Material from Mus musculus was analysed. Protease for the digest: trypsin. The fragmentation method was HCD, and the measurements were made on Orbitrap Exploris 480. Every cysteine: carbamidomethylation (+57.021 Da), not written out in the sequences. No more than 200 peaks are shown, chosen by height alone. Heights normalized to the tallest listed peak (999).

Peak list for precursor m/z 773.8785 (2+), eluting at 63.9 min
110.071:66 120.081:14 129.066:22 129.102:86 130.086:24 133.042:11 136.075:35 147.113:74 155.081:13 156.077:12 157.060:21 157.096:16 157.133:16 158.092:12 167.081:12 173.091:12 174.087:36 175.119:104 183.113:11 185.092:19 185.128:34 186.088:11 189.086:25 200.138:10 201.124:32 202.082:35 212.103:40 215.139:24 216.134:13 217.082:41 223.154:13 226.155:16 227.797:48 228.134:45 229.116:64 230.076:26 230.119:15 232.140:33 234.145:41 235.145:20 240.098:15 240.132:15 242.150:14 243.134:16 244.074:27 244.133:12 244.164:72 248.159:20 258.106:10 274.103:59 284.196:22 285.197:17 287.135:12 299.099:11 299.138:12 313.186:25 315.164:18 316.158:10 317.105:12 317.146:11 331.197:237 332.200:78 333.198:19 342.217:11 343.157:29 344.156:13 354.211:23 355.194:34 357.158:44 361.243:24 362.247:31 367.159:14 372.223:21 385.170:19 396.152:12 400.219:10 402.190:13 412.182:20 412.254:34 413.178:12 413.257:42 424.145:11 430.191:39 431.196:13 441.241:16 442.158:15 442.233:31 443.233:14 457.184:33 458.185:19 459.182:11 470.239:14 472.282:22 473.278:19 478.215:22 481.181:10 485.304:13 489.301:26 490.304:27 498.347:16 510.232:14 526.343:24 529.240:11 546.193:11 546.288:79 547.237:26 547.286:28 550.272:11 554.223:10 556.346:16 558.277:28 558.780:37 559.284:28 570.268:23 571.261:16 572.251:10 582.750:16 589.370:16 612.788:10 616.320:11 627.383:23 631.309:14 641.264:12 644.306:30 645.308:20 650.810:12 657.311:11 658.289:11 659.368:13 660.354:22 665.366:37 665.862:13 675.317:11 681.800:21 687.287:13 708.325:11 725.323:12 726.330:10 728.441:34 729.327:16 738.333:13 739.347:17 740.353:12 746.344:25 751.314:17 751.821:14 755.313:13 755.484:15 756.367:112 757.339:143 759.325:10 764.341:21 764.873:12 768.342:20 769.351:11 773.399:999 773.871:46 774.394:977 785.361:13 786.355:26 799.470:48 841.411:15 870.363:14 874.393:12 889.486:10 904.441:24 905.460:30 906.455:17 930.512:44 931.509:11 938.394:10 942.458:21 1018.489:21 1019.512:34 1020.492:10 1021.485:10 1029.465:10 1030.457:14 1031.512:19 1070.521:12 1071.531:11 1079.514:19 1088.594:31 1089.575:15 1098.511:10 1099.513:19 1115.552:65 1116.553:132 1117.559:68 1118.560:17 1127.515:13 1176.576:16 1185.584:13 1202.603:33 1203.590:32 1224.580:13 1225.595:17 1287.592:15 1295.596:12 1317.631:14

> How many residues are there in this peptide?
It has 16 residues.

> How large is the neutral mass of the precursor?
1545.742 Da = 2 × (m/z − 1.00728).

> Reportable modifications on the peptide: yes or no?
Modifications to report: none.

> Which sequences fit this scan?
SEGANGTMATAAIQPK - high

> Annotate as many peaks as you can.
y1-H2O: 129.102
y1-NH3: 130.086
y1: 147.113
a2: 189.086
b2: 217.082
y2-H2O: 226.155
y2: 244.164
b3: 274.103
y3-H2O: 354.211
y3-NH3: 355.194
y3: 372.223
b5-NH3: 442.158
b5: 459.182
y4: 485.304
y5: 556.346
y6: 627.383
y7: 728.441
precursor-H2O++: 764.873
y8: 799.470
y9: 930.512
y9 M+1: 931.509
y11: 1088.594
y12-NH3: 1185.584
y12: 1202.603
Looks chimeric with: LDNSPNMNISQPSK/2 at m/z 772.87, with y2 234.145, y3 331.197, b4 430.191, y5 546.288, y6 659.368, y10 1115.552